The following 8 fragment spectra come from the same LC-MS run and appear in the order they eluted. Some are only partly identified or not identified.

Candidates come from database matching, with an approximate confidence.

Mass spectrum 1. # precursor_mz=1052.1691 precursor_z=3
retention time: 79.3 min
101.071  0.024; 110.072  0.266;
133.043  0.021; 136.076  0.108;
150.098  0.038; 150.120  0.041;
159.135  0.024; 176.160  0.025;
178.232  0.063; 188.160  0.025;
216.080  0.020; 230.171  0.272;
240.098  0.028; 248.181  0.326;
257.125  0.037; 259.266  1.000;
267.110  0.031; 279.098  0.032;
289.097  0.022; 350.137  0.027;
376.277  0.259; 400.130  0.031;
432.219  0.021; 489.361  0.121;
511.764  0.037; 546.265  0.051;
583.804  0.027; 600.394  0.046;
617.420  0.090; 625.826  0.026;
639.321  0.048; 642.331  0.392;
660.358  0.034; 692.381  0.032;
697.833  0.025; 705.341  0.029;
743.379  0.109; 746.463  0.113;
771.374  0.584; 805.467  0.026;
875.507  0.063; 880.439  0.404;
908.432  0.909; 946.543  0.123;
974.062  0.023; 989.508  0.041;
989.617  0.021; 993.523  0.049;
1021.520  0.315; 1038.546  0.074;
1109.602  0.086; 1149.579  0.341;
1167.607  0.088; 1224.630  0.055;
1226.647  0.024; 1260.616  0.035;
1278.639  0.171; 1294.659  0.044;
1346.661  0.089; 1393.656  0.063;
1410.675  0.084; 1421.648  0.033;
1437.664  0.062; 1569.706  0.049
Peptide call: no reliable match

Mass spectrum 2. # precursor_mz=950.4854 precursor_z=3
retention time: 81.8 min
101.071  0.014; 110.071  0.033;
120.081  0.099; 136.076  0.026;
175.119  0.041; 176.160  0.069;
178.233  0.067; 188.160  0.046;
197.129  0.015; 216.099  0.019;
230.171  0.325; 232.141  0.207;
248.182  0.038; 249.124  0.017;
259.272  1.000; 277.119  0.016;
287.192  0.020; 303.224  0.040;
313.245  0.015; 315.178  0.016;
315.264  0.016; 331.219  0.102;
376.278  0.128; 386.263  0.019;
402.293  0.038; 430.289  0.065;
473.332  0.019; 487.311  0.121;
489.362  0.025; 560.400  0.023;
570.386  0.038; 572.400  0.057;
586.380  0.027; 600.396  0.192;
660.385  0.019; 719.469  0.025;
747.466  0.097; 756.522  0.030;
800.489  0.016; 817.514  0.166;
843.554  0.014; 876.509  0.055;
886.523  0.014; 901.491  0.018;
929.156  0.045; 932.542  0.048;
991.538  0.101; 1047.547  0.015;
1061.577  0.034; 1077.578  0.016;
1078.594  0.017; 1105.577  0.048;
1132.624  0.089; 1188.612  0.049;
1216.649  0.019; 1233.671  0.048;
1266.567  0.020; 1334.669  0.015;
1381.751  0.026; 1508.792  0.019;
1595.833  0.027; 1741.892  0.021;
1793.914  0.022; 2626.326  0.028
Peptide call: [TMT6plex]-TVGLFEDNM[Oxidation]SQFTAEDLK[TMT6plex]DGR picked at isotope +2
Posterior probability: 99%
Elemental formula: C117[13C]8H197N29[15N]2O42S
Calculated mass: 2846.4162 Da
Matched intensity: 54%
Protein match: Probable acyl-CoA dehydrogenase (fadE, O32176)
Fragment annotation:
- Imm-Q, 101.07
- Imm-F, 120.08
- y_1+, 175.12
- internal SQ, 216.10
- tag ion, 230.17
- y_2+, 232.14
- internal FT, 249.12
- internal FE, 277.12
- a_1+, 303.22
- b_1+, 331.22
- a_2+, 402.29
- b_2+, 430.29
- b_3+, 487.31
- a_4+, 572.40
- internal DLK[TMT6plex], 586.38
- b_4+, 600.40
- a_5+, 719.47
- b_5+, 747.47
- y_5-NH3+, 800.49
- y_5+, 817.51
- b_6+, 876.51
- y_6+, 932.54
- b_7+, 991.54
- y_7+, 1061.58
- a_8+, 1077.58
- b_8+, 1105.58
- y_8+, 1132.62
- b_9-CH4SO+, 1188.61
- y_9-NH3+, 1216.65
- y_9+, 1233.67
- y_11+, 1508.79
- y_12+, 1595.83

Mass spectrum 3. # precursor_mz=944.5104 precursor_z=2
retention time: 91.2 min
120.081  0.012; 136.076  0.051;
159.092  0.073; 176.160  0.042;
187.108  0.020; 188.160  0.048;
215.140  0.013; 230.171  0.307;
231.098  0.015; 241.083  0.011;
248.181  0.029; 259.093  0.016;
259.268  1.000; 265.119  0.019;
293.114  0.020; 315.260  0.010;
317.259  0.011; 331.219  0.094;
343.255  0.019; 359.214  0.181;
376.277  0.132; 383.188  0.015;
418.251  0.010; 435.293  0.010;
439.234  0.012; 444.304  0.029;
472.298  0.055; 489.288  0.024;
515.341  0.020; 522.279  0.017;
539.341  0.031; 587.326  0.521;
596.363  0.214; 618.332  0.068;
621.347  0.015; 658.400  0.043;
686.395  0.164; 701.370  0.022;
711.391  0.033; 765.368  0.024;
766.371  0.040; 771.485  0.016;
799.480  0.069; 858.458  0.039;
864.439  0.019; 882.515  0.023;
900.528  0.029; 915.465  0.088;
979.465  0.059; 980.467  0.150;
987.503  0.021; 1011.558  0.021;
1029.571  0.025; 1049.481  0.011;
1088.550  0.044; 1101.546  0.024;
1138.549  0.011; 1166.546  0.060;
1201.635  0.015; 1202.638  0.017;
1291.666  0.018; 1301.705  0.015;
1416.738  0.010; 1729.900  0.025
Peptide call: [TMT6plex]-ELDVITEFDGYK[TMT6plex] picked at isotope +1
Posterior probability: 99%
Elemental formula: C81[13C]8H137N15[15N]2O27
Calculated mass: 1886.0079 Da
Matched intensity: 52%
Protein match: Uncharacterized serine protease YyxA (yyxA, P39668)
Fragment annotation:
- Imm-F, 120.08
- Imm-Y, 136.08
- internal IT, 215.14
- tag ion, 230.17
- internal TE, 231.10
- a_1+, 331.22
- b_1+, 359.21
- y_1+, 376.28
- a_2+, 444.30
- b_2+, 472.30
- y_2+, 539.34
- b_3+, 587.33
- y_3+, 596.36
- a_4+, 658.40
- b_4+, 686.40
- y_4+, 711.39
- a_5+, 771.49
- b_5+, 799.48
- y_5+, 858.46
- b_6-H2O+, 882.52
- b_6+, 900.53
- y_6+, 987.50
- b_7-H2O+, 1011.56
- b_7+, 1029.57
- y_7+, 1088.55
- y_8+, 1201.64
- y_8+ isotope, 1202.64
- b_9+, 1291.67

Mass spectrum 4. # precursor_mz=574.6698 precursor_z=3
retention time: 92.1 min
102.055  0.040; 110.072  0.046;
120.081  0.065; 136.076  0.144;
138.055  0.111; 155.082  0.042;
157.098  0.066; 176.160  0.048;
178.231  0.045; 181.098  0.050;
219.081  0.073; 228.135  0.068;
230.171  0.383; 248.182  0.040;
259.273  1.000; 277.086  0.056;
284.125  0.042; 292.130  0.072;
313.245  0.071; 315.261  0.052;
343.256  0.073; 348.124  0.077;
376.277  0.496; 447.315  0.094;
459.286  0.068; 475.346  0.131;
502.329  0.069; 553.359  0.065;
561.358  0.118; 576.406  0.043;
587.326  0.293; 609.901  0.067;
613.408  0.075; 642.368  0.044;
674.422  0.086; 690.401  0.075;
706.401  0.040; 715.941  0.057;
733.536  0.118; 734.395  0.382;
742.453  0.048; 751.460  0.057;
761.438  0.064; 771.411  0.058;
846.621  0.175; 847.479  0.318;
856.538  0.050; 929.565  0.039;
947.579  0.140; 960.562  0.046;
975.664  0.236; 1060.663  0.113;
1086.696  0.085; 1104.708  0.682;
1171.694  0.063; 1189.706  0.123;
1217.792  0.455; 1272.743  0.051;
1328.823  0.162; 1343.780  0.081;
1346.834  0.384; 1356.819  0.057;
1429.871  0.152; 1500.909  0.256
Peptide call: [TMT6plex]-ELDFLLAENAK[TMT6plex] picked at isotope +1
Posterior probability: 99%
Elemental formula: C73[13C]8H131N15[15N]2O23
Calculated mass: 1719.9813 Da
Matched intensity: 27%
Protein match: Gamma-glutamyl phosphate reductase (proA, P39821)
Fragment annotation:
- Imm-E, 102.06
- Imm-F, 120.08
- tag ion, 230.17
- y_1+, 376.28
- y_2+, 447.32
- y_3+, 561.36
- b_3+, 587.33
- y_4+, 690.40
- a_4+, 706.40
- b_4+, 734.40
- y_5+, 761.44
- b_5+, 847.48
- b_6+, 960.56

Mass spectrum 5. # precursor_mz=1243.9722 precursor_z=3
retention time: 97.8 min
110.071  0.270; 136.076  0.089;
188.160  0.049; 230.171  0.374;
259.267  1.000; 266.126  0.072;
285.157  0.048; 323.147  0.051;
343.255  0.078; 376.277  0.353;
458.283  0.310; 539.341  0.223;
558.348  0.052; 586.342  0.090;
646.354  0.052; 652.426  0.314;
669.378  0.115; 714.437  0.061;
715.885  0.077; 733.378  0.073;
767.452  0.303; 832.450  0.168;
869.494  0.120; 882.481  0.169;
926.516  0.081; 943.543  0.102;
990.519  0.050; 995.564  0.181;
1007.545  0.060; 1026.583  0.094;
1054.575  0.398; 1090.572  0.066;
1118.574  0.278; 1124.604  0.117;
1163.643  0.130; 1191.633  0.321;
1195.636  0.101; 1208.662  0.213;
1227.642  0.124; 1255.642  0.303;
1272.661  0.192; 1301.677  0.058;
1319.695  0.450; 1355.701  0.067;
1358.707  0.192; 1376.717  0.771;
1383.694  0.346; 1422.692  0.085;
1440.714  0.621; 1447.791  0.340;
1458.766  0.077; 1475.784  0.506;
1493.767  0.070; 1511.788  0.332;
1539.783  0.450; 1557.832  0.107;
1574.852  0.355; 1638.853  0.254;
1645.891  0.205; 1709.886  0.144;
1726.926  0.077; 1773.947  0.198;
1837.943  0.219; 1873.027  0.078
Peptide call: [TMT6plex]-LDQM[Oxidation]VTGQHQGVVAQVAAYEYAELDDLYK[TMT6plex] picked at isotope +1
Posterior probability: 99%
Elemental formula: C160[13C]8H260N38[15N]2O53S
Calculated mass: 3727.8809 Da
Matched intensity: 79%
Protein match: Putative TrmH family tRNA/rRNA methyltransferase YacO (yacO, Q06753)
Fragment annotation:
- Imm-H, 110.07
- Imm-Y, 136.08
- tag ion, 230.17
- internal QH, 266.13
- internal QGV, 285.16
- internal GQH, 323.15
- b_1+, 343.26
- y_1+, 376.28
- b_2+, 458.28
- y_2+, 539.34
- a_3+, 558.35
- b_3+, 586.34
- y_3+, 652.43
- b_4-CH4SO+, 669.38
- b_4+, 733.38
- y_4+, 767.45
- b_5+, 832.45
- b_6-CH4SO+, 869.49
- y_5+, 882.48
- b_7-CH4SO+, 926.52
- b_7+, 990.52
- y_6+, 995.56
- b_8-CH4SO+, 1054.58
- a_8+, 1090.57
- b_8+, 1118.57
- y_7+, 1124.60
- b_9-CH4SO+, 1191.63
- y_8+, 1195.64
- a_9+, 1227.64
- b_9+, 1255.64
- b_10-CH4SO+, 1319.70
- a_10+, 1355.70
- y_9+, 1358.71
- b_11-CH4SO+, 1376.72
- b_10+, 1383.69
- b_11-H2O+, 1422.69
- b_11+, 1440.71
- b_12-CH4SO+, 1475.78
- a_12+, 1511.79
- b_12+, 1539.78
- b_13-CH4SO+, 1574.85
- b_13+, 1638.85
- b_14-CH4SO+, 1645.89
- b_14+, 1709.89
- b_15-CH4SO+, 1773.95
- b_15+, 1837.94
- b_16-CH4SO+, 1873.03

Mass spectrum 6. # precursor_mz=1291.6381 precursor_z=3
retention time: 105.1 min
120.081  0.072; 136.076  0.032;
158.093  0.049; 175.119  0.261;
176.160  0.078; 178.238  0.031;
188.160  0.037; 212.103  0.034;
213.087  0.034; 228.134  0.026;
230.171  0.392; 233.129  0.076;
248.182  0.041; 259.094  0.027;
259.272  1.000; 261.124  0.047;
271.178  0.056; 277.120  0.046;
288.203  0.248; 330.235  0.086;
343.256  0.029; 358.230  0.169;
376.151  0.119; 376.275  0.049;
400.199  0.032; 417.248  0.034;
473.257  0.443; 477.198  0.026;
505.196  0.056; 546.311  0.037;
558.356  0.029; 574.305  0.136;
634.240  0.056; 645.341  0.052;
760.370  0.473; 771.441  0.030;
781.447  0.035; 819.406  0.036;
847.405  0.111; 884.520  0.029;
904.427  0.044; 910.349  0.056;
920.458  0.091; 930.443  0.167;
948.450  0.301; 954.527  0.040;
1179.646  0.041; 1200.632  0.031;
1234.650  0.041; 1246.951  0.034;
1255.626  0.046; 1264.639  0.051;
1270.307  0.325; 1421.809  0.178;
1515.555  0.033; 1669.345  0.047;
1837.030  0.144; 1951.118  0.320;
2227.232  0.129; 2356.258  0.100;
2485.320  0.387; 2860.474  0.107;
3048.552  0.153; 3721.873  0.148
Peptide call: [TMT6plex]-QDTADSTPYDEEFEIPYRPNLNVISALM[Oxidation]EIR picked at isotope +1
Posterior probability: 85%
Elemental formula: C167[13C]4H264N41[15N]O58S
Calculated mass: 3870.8825 Da
Matched intensity: 64%
Protein match: Succinate dehydrogenase iron-sulfur subunit (sdhB, P08066)
Fragment annotation:
- Imm-F, 120.08
- Imm-Y, 136.08
- y_1-NH3+, 158.09
- y_1+, 175.12
- tag ion, 230.17
- y_2-NH3+, 271.18
- y_2+, 288.20
- a_1+, 330.24
- b_1+, 358.23
- internal PYD, 376.15
- y_3+, 417.25
- b_2+, 473.26
- internal TPYD, 477.20
- internal PYDE, 505.20
- a_3+, 546.31
- b_3+, 574.31
- internal PYDEE, 634.24
- b_4+, 645.34
- b_5+, 760.37
- y_7-CH4SO+, 771.44
- a_6+, 819.41
- b_6+, 847.41
- y_8-CH4SO+, 884.52
- a_7+, 920.46
- b_7-H2O+, 930.44
- b_7+, 948.45
- y_13-CH4SO+, 1421.81
- y_17-CH4SO+, 1951.12
- y_19-CH4SO+, 2227.23
- y_20-CH4SO+, 2356.26
- y_21-CH4SO+, 2485.32
- y_24-CH4SO+, 2860.47
- y_26-CH4SO+, 3048.55

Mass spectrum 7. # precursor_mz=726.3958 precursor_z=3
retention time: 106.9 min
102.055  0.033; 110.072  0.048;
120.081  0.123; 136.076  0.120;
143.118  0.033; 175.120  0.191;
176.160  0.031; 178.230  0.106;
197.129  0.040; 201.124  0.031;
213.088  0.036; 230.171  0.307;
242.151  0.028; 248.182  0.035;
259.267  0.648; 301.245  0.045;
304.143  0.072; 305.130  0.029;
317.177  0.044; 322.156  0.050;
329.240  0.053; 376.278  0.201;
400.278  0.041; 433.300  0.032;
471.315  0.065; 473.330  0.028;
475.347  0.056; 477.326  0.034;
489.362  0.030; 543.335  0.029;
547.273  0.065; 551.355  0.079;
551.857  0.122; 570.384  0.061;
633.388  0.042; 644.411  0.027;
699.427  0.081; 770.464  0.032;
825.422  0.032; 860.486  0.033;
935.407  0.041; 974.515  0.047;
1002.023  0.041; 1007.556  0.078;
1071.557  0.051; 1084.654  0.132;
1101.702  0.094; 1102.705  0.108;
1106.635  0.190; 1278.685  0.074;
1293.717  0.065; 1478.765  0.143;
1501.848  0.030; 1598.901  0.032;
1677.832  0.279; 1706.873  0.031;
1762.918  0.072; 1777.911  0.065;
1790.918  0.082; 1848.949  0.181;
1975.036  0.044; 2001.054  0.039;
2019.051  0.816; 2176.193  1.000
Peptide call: [TMT6plex]-VAAVEAEGDAQTGINIVLR, carrying a sodium ion in place of a proton (+21.982 Da) at an undetermined site
Posterior probability: 90%
Protein match: Chaperonin GroEL (groEL, P28598)
Fragment annotation:
- Imm-E, 102.06
- y_1+, 175.12
- tag ion, 230.17
- internal AAV, 242.15
- a_1+, 301.25
- b_1+, 329.24
- b_2+, 400.28
- b_3+, 471.32
- b_4+, 570.38
- b_5+, 699.43
- b_6+, 770.46
- y_10+, 1084.65
- y_12+, 1278.69
- y_14+, 1478.77
- b_15+, 1677.83
- y_16+, 1706.87
- a_16+, 1762.92
- y_17+, 1777.91
- b_16+, 1790.92
- y_18+, 1848.95

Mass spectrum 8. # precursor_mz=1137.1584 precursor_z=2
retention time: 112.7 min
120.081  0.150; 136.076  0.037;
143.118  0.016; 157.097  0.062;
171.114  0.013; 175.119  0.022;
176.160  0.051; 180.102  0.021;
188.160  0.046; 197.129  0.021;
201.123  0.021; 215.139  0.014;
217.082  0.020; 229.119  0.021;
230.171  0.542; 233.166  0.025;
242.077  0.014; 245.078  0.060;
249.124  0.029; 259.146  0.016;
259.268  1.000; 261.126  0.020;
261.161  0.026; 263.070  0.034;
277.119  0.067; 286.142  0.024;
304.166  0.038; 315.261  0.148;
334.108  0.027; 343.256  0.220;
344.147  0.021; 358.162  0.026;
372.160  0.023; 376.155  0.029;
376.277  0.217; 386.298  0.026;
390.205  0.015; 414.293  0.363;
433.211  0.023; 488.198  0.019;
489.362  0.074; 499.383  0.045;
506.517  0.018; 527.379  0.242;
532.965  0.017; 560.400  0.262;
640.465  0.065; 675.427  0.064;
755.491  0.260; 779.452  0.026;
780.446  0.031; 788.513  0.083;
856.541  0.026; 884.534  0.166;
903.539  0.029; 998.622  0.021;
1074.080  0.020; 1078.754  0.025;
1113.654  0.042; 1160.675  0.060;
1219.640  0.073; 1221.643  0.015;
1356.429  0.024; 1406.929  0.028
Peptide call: [TMT6plex]-IAILDEIDSGLDIDALK[TMT6plex] picked at isotope +1
Posterior probability: 99%
Elemental formula: C96[13C]8H176N20[15N]2O33
Calculated mass: 2271.2979 Da
Matched intensity: 59%
Protein match: Vegetative protein 296 (sufC, P80866)
Fragment annotation:
- internal GL-CO, 143.12
- internal GL, 171.11
- internal LD-CO, 201.12
- internal DE-CO, 217.08
- internal LD, 229.12
- tag ion, 230.17
- internal DE, 245.08
- internal GLD, 286.14
- a_1+, 315.26
- b_1+, 343.26
- internal DID, 344.15
- internal LDE, 358.16
- y_1+, 376.28
- a_2+, 386.30
- b_2+, 414.29
- y_2+, 489.36
- a_3+, 499.38
- b_3+, 527.38
- y_3+, 560.40
- b_4+, 640.47
- y_4+, 675.43
- b_5+, 755.49
- y_5+, 788.51
- a_6+, 856.54
- b_6+, 884.53
- y_6+, 903.54
- y_7-H2O+, 998.62
- y_9+, 1160.68

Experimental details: Organism(s): Bacillus subtilis PY79. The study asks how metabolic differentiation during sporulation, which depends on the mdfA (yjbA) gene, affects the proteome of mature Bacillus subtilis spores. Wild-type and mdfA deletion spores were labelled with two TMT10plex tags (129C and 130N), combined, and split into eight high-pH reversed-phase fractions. Sample details: strain: PY79; material: mature spores; extract: high pH reversed-phase peptide fraction; fraction: 3. Enzymatic digestion was performed using trypsin. Run on Orbitrap Fusion.